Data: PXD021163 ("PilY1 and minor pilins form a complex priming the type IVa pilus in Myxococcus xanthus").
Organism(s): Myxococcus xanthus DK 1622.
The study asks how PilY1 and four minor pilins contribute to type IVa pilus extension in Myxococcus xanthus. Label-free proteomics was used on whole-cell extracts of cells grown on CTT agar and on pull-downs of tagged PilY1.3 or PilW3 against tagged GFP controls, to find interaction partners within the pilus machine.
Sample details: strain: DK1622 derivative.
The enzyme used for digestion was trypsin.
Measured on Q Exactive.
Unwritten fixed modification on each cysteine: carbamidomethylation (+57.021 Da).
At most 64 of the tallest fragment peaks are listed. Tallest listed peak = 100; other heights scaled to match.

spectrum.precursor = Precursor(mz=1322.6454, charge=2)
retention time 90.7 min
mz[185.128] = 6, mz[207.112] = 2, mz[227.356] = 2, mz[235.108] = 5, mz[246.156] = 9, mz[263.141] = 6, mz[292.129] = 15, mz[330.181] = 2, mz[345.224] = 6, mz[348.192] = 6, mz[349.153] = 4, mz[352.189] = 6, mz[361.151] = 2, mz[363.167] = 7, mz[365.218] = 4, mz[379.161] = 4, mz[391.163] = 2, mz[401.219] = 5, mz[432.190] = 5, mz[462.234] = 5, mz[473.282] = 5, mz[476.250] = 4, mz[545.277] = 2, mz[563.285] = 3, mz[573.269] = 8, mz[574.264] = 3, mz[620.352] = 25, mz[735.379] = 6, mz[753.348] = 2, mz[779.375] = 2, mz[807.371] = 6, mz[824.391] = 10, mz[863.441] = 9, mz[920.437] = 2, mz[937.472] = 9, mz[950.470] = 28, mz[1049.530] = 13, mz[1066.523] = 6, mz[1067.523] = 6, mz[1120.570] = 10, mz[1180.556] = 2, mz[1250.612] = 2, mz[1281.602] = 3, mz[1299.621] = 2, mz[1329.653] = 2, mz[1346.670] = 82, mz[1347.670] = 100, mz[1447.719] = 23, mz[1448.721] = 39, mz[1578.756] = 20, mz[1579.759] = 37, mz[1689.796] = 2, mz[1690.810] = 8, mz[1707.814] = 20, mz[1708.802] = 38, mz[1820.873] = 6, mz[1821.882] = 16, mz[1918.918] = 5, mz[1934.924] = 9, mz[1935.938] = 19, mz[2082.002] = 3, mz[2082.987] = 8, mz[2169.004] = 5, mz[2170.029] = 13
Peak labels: 246.156: y2 +AR | 345.224: y3 +V | 473.282: y4 +Q | 620.352: y5 +F | 735.379: y6 +D | 863.441: y8 +GA | 950.470: y9 +S | 1049.530: y10 +V | 1120.570: y11 +A | 1346.670: y13 +PE | 1447.719: y14 +T | 1578.756: y15 +M | 1707.814: y16 +E | 1820.873: y17 +L | 1934.924: y18 +N | 2082.002: y19 +F | 2169.004: y20 +S | 185.128: b2 +IA | 348.192: b3 +Y | 476.250: b4 +Q | 563.285: b5 +S | 824.391: b7 +FN | 937.472: b8 +L | 1066.523: b9 +E | 1329.653: y13-NH3 | 1689.796: y16-H2O | 330.181: b3-H2O | 545.277: b5-H2O | 807.371: b7-NH3 | 207.112: int. AY-CO | 235.108: int. AY | 292.129: int. YQ | 349.153: int. SFN | 361.151: int. YQS-H2O | 363.167: int. AYQ | 379.161: int. YQS | 391.163: int. DFQ | 462.234: int. SFNL | 1067.523: b9 iso1 | 1347.670: y13 iso1 | 1448.721: y14 iso1 | 1579.759: y15 iso1 | 1935.938: y18 iso1
Proposed sequence: IAYQSFNLEMTPEAVSGADFQVAR [high]
Modified residues: none | Elemental formula: C117H178N30O38S | Precursor error: +4.7 ppm | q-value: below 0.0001 | Species: Myxococcus xanthus | Measured neutral mass: 2643.276 Da | Stretches of unproven order: I1-A2, P12-E13, G17-A18, A23-R24